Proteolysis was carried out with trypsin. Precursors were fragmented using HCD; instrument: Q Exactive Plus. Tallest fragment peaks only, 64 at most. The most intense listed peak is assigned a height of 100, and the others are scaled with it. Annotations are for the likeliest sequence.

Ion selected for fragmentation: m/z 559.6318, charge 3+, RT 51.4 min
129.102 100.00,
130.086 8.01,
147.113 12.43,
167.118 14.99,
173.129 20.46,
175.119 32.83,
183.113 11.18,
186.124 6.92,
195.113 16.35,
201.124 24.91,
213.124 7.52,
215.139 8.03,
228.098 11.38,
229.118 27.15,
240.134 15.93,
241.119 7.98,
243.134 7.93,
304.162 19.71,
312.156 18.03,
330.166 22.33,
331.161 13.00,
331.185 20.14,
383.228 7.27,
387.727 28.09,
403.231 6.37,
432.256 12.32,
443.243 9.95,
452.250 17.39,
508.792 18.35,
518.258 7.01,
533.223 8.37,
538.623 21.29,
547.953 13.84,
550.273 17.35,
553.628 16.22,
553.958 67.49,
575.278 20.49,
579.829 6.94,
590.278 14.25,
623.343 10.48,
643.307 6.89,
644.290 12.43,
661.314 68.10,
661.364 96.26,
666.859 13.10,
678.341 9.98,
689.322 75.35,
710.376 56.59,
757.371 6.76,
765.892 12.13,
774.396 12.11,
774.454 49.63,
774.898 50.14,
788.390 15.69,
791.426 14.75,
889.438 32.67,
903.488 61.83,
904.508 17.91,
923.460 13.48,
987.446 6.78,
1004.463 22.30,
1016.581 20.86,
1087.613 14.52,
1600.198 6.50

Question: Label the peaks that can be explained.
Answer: 175.119 [y(1) +R], 304.162 [y(2) +E], 432.256 [y(3) +K], 661.364 [y(5) +TQ], 331.185 [y(5)^2+], 774.454 [y(6) +I], 387.727 [y(6)^2+], 903.488 [y(7) +E], 452.250 [y(7)^2+], 1016.581 [y(8) +I], 508.792 [y(8)^2+], 1087.613 [y(9) +A], 579.829 [y(10)^2+ +A], 623.343 [y(11)^2+ +S], 666.859 [y(12)^2+ +S], 710.376 [y(13)^2+ +S], 774.898 [y(14)^2+ +E], 590.278 [b(6)], 661.314 [b(7) +A], 331.161 [b(7)^2+], 774.396 [b(8) +I], 443.243 [y(7)-H2O^2+], 765.892 [y(14)-H2O^2+], 240.134 [b(2)-H2O], 241.119 [b(2)-NH3], 643.307 [b(7)-H2O], 644.290 [b(7)-NH3], 757.371 [b(8)-NH3], 553.628 [prec-H2O^3+], 553.958 [prec-NH3^3+], 215.139 [IT internal], 243.134 [IE internal]

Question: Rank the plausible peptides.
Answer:
  KESSSAAIEITQKER (firm)
Probably mixed in: IDTVNGDVER (2+), giving 229.118 [b(2)], 330.166 [b(3)], 403.231 [y(3)], 518.258 [y(4)], 575.278 [y(5)], 689.322 [y(6)], 788.390 [y(7)], 889.438 [y(8)], 1004.463 [y(9)]